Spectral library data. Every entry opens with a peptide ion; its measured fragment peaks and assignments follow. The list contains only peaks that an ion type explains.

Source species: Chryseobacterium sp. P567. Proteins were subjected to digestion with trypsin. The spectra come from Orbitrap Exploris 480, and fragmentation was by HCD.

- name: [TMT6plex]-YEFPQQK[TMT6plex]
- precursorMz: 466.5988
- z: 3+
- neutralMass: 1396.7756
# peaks
120.081 -> 49 (imm. F)
136.076 -> 4 (imm. Y)
198.124 -> 3 (int PQ-28)
226.119 -> 17 (int PQ)
230.170 -> 20 (tag ion)
244.157 -> 3 (y2-17^2+)
356.714 -> 12 (y4-17^2+)
376.276 -> 40 (y1)
393.234 -> 16 (b1)
486.324 -> 4 (y2-18)
487.308 -> 18 (y2-17)
494.282 -> 15 (a2)
504.335 -> 46 (y2)
522.276 -> 100 (b2)
614.381 -> 3 (y3-18)
615.366 -> 38 (y3-17)
632.393 -> 13 (y3)
641.350 -> 28 (a3)
651.334 -> 3 (b3-18)
669.345 -> 76 (b3)
729.445 -> 3 (y4)
866.458 -> 2 (a5)
894.454 -> 3 (b5)
$$$$
P(correct): 0.99

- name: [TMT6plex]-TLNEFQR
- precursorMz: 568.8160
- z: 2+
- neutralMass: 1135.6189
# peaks
112.087 -> 8 (imm. R-17)
120.081 -> 57 (imm. F)
158.092 -> 12 (y1-17)
175.119 -> 68 (y1)
230.170 -> 37 (tag ion)
276.134 -> 6 (int FQ)
286.151 -> 16 (y2-17)
303.177 -> 5 (y2)
303.223 -> 9 (a1)
331.218 -> 23 (b1)
433.220 -> 8 (y3-17)
444.302 -> 18 (b2)
450.246 -> 29 (y3)
558.344 -> 39 (b3)
559.811 -> 15 (p-18^2+)
560.304 -> 14 (p-17^2+)
579.288 -> 7 (y4)
659.392 -> 28 (a4)
676.304 -> 7 (y5-17)
687.387 -> 100 (b4)
693.330 -> 13 (y5)
834.454 -> 36 (b5)
934.522 -> 6 (a6)
962.505 -> 19 (b6)
$$$$
P(correct): 0.99